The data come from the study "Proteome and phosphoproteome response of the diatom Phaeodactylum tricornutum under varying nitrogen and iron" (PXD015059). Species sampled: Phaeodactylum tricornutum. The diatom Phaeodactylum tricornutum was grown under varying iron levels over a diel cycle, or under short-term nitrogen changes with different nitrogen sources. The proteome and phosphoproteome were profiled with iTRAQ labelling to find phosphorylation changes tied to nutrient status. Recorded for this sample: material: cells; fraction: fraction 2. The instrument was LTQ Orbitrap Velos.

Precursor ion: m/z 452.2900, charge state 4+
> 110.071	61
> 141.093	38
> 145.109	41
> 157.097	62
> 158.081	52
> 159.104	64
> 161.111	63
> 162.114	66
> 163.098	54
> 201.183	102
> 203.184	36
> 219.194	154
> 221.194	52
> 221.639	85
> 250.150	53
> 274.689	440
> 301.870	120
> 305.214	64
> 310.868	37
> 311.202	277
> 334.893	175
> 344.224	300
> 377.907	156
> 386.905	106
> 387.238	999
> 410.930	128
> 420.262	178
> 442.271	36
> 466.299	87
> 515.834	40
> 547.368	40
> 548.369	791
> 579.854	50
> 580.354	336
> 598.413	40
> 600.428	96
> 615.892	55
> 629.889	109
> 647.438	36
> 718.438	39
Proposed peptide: [+304.2054]-HGK[+304.2054]VEVPK[+304.2054]
Confidence: probable
Matched intensity: 69% | Precursor neutral mass: 1805.131 Da
Interpreted peaks: 387.24 b5 3+; 548.37 y2; 274.69 y2 2+; 580.35 b5 2+; 344.22 b4 3+; 311.20 b3 3+; 420.26 b6 3+; 629.89 b6 2+; 466.30 b3 2+; 221.64 b1 2+; 305.21 cleaved tag; 110.07 imm H; 250.15 b2 2+; 515.83 b4 2+; 718.44 int. GK[+304.2054]VE; 442.27 b1; 647.44 y3